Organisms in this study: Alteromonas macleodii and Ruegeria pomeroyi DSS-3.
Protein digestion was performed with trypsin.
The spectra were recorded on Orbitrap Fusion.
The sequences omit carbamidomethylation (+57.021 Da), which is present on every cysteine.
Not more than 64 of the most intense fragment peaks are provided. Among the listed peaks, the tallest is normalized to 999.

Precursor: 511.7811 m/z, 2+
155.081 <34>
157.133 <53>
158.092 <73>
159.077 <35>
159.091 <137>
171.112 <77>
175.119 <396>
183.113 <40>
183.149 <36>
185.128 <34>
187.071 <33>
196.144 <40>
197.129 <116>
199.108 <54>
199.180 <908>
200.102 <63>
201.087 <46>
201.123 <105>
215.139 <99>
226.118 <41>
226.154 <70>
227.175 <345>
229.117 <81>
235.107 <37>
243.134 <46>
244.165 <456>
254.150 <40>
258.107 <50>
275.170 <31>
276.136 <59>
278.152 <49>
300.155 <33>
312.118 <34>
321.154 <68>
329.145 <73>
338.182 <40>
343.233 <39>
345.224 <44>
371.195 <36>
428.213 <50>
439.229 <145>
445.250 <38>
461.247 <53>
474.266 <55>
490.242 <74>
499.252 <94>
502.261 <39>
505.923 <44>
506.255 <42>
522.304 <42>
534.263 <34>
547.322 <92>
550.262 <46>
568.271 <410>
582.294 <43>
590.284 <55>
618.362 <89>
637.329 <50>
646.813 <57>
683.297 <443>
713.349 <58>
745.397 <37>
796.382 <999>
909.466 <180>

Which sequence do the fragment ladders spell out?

The neutral mass of the precursor (m/z 511.7811, 2+) is 1021.548 Da.

y series | from C-terminus | start H2O + H+ (19.018):
y1 175.119: +156.101 = R
y2 338.182: +163.063 = Y
y3 439.229: +101.047 = T
y4 568.271: +129.042 = E
y5 683.297: +115.026 = D
y6 796.382: +113.085 = L/I
y7 909.466: +113.084 = L/I
Beyond the last y ion, up to the whole peptide (MH+): 113.09 = L/I

It matches LLLDETYR, which is 1021.544 Da by calculation. Caveat: nothing in these steps tells L from I.

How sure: high
Assigned peaks: {"y1-NH3": 158.09, "y1": 175.12, "a2": 199.18, "LD-CO internal": 201.12, "b2": 227.18, "LD internal": 229.12, "y2-NH3": 321.15, "y2": 338.18, "y3": 439.23, "y4-H2O": 550.26, "y4": 568.27, "y5": 683.30, "y6": 796.38, "y7": 909.47}
Probably mixed in: VAQEAVDAGAAGFVPK, 3+, precursor 510.60. Ions: b2 171.11, y2 244.17, y3 343.23, b4 428.21, b5 499.25, y5 547.32, y6 618.36, b7 713.35